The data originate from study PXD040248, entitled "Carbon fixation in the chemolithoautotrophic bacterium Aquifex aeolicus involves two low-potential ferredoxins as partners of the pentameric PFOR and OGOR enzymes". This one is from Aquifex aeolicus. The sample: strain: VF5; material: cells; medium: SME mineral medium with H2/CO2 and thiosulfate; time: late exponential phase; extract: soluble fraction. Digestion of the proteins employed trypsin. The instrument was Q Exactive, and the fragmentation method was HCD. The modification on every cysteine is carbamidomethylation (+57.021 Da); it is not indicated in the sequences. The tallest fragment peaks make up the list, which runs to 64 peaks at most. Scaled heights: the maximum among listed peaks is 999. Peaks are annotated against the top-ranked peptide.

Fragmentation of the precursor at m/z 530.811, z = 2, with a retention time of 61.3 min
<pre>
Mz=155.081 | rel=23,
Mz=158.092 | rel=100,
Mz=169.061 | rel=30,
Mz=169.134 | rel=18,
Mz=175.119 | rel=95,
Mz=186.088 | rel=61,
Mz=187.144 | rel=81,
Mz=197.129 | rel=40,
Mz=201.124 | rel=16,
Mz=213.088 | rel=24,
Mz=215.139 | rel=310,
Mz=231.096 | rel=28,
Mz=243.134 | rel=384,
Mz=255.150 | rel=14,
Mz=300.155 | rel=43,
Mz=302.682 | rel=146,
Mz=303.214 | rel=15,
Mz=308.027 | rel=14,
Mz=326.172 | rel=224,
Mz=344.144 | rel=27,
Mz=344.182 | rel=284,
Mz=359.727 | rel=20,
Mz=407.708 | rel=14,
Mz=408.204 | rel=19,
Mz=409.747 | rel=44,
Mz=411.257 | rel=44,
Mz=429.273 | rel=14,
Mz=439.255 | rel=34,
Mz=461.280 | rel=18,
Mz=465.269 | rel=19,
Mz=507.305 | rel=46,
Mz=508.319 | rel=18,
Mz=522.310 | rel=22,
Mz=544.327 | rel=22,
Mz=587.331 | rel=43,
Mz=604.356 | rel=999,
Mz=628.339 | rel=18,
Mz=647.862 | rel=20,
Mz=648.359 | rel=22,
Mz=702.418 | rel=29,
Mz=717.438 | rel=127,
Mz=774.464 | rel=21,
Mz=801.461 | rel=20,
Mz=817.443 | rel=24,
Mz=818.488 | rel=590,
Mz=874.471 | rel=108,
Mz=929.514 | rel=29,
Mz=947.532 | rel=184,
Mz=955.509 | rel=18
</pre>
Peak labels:
| m/z | ion |
|---|---|
| 175.119 | y1 |
| 303.214 | y2 |
| 507.305 | y4 |
| 604.356 | y5 |
| 302.682 | y5^2 |
| 717.438 | y6 |
| 818.488 | y7 |
| 409.747 | y7^2 |
| 947.532 | y8 |
| 243.134 | b2 |
| 344.182 | b3 |
| 158.092 | y1-17 |
| 587.331 | y5-17 |
| 801.461 | y7-17 |
| 929.514 | y8-18 |
| 465.269 | y8-18^2 |
| 326.172 | b3-18 |
| 439.255 | b4-18 |
| 215.139 | a2 |
| 155.081 | internal-PG |
| 213.088 | internal-ET-18 |
| 231.096 | internal-ET |
Best hit: IETLPGFKR (99%)
Modifications: none
Chemical formula: C49H81N13O13
Backbone bonds with an ion: 7 of 8
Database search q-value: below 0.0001
Protein match: N(4)-bis(aminopropyl)spermidine synthase (bpsA, A0A7C5L316)
Residues: 328-336
Neutral mass: 1059.607 Da
Stretches of unproven order: G6-F7